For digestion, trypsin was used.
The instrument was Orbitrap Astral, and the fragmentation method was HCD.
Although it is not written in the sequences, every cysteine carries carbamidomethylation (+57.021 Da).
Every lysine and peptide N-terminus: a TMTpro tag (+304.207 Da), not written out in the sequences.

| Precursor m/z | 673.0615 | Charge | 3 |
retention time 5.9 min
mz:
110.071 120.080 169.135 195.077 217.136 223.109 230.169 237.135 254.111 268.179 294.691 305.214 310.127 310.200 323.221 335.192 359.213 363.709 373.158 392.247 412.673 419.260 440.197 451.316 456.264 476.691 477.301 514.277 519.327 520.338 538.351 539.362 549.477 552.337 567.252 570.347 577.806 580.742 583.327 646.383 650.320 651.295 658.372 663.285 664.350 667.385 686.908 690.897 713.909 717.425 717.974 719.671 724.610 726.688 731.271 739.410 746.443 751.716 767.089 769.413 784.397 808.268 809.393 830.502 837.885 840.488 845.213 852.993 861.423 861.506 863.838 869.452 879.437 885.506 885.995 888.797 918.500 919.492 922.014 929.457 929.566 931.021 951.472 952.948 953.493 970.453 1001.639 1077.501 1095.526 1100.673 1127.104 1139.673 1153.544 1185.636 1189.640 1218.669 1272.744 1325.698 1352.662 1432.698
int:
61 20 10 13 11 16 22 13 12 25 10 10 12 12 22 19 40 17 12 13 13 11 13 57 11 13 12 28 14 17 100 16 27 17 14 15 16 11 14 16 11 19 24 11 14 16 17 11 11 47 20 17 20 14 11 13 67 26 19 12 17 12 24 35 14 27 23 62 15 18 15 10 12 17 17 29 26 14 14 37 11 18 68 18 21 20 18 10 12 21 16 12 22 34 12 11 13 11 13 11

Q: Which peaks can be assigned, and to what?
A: imm(H) 110.071, intact tag 305.214, b1+ 419.260, y1+ 451.316, y2-H2O+ 520.338, y2+ 538.351, b3+ 646.383, precursor-NH3+++ 667.385, b4+ 717.425, y4+ 746.443, b5+ 830.502, y6+ 918.500, b6+ 929.566, b9-NH3+ 1139.673

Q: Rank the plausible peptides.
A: NVQALVAVGDHASK (99%)

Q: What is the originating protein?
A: Aspartate--tRNA ligase, cytoplasmic (DARS1, P14868), residues 86 to 99.

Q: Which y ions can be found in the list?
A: y1, y2, y4 and y6.